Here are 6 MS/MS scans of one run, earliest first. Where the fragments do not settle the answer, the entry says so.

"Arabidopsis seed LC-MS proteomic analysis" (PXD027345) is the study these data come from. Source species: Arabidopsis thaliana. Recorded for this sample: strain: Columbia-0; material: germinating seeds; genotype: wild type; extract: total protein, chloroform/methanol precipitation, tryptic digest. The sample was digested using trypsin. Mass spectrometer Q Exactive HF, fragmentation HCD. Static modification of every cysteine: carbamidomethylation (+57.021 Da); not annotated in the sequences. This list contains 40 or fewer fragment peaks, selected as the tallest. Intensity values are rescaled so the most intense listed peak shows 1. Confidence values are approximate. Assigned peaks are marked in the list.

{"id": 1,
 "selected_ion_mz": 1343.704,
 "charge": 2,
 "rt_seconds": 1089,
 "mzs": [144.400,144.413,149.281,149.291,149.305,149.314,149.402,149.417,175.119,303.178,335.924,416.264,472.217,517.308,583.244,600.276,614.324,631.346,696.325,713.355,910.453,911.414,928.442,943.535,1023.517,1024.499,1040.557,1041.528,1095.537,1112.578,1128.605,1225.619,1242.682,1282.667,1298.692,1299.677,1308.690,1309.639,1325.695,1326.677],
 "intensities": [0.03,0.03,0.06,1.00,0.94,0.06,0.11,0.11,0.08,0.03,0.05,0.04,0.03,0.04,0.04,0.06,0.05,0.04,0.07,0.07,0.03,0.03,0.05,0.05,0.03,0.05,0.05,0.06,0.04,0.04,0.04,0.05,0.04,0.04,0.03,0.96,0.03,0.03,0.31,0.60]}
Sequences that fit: no reliable match

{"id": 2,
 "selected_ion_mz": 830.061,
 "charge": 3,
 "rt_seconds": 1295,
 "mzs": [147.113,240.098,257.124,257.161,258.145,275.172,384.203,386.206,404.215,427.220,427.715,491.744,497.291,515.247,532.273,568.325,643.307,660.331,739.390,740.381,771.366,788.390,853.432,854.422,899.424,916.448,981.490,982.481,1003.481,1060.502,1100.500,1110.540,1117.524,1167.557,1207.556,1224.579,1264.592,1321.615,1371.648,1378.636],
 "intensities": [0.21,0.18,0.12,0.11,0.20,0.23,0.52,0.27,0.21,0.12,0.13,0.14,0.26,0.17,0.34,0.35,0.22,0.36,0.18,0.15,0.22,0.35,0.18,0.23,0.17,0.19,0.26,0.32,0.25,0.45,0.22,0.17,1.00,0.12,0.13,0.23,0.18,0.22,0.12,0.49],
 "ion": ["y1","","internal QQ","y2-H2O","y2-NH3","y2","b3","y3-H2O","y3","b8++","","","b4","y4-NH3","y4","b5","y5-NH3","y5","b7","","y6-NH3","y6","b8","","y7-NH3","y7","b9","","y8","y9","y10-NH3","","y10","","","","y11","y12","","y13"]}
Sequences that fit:
#1 VFHLAGNNQQGGFGGSQQQQEQK via the M+1 peak - highly likely
Calculated mass: 2486.1687 Da

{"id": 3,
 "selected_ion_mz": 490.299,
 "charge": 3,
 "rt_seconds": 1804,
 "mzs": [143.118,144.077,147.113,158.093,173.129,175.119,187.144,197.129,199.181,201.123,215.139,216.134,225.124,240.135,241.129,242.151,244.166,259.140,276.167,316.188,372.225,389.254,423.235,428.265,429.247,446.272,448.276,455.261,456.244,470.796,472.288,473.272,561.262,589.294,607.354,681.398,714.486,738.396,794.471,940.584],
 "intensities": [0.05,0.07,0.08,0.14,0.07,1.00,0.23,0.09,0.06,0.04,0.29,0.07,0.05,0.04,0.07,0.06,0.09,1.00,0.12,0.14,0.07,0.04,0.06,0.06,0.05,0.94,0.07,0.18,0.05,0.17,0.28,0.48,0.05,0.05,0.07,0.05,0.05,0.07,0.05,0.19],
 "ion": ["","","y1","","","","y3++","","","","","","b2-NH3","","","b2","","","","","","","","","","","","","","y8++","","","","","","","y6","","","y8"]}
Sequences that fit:
#1 LQSSLPEVNKIIK - more likely than not

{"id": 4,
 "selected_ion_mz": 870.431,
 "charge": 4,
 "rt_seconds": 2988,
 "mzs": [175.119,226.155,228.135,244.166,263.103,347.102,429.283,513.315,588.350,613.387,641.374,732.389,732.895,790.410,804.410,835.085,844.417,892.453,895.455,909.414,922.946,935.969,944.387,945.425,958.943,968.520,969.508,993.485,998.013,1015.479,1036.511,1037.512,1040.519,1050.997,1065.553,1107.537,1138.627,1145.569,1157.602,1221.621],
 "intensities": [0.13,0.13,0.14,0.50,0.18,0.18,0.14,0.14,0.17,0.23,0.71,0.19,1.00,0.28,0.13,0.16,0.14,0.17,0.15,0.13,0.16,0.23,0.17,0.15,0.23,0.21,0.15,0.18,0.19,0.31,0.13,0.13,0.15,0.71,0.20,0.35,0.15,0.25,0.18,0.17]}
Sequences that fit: unassigned

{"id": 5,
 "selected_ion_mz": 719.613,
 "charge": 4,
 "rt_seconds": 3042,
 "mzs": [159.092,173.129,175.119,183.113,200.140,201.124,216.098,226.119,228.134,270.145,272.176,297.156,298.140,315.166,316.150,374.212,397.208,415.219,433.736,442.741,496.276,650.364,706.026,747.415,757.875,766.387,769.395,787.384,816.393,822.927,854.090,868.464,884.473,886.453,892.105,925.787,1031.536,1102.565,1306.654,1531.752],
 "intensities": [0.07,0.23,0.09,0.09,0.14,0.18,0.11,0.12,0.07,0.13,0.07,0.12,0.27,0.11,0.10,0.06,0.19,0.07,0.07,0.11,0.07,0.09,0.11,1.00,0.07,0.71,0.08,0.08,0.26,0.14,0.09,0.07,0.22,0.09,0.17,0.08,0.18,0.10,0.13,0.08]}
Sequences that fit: none found

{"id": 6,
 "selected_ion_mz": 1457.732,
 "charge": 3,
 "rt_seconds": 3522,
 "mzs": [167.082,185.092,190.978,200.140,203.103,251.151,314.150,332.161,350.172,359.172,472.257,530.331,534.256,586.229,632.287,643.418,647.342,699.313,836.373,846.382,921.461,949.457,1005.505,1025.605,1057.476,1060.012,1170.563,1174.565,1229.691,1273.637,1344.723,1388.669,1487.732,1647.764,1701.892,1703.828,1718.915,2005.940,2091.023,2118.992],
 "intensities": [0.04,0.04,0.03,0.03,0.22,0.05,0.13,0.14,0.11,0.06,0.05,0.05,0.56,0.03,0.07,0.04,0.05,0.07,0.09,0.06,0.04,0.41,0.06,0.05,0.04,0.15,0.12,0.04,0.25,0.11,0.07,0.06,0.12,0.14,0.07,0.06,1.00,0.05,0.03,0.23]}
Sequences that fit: no reliable match